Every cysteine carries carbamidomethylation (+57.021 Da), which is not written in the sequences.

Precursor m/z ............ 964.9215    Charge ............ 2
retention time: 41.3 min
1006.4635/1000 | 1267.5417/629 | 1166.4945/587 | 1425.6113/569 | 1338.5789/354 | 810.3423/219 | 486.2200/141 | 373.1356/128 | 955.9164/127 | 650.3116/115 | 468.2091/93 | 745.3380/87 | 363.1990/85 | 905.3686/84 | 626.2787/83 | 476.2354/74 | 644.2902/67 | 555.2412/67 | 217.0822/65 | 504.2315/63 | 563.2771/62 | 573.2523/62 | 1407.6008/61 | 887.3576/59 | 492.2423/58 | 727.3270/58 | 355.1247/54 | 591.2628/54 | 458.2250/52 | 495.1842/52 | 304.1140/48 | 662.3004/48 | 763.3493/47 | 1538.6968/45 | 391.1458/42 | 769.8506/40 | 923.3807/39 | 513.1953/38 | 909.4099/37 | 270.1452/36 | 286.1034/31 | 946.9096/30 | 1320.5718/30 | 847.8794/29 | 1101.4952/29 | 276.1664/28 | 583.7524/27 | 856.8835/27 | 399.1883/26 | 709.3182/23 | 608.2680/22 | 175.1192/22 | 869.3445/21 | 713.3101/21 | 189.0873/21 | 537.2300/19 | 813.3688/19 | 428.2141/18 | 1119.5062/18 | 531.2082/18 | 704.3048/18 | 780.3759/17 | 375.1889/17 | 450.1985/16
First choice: SESSLSATCPVCSAESTR (confidence 0.99)
Modifications: only the fixed ones; Chemical formula: C74H125N23O33S2; Precursor mass error: +1.7 ppm; Source protein: Conserved domain protein (cbdbA688, A0A916KM89); Position in protein: 22-39; Taxon: Dehalococcoides mccartyi; Neutral mass: 1927.828 Da
Peak labels: 1006.4635: y9, 1267.5417: y11, 1166.4945: y10, 1425.6113: y13, 1338.5789: y12, 810.3423: y7, 486.2200: b5-H2O, 373.1356: b4-H2O, 955.9164: parent-H2O++, 650.3116: y6, 745.3380: b8-H2O, 363.1990: y3, 905.3686: b9-H2O, 476.2354: a5, 644.2902: b7-H2O, 217.0822: b2, 504.2315: b5, 563.2771: y5, 573.2523: b6-H2O, 1407.6008: y13-H2O, 492.2423: y4, 591.2628: b6, 304.1140: b3, 662.3004: b7, 763.3493: b8, 1538.6968: y14, 391.1458: b4, 769.8506: y14++, 923.3807: b9, 909.4099: y8, 286.1034: b3-H2O, 1320.5718: y12-H2O, 847.8794: y16-H2O++, 1101.4952: b11-H2O, 276.1664: y2, 583.7524: y10++, 856.8835: y16++, 175.1192: y1, 713.3101: y13++, 189.0873: a2, 813.3688: y15++, 1119.5062: b11, 704.3048: y13-H2O++, 375.1889: int SSLS

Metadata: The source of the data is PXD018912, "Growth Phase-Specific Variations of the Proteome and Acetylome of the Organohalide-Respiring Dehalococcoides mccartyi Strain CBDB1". The sample was sourced from Dehalococcoides mccartyi CBDB1. Sample details: strain: CBDB1; material: cells; medium: carbonate-buffered synthetic medium with acetate, hydrogen and 1,2,3-trichlorobenzene. Protein digestion was performed with trypsin.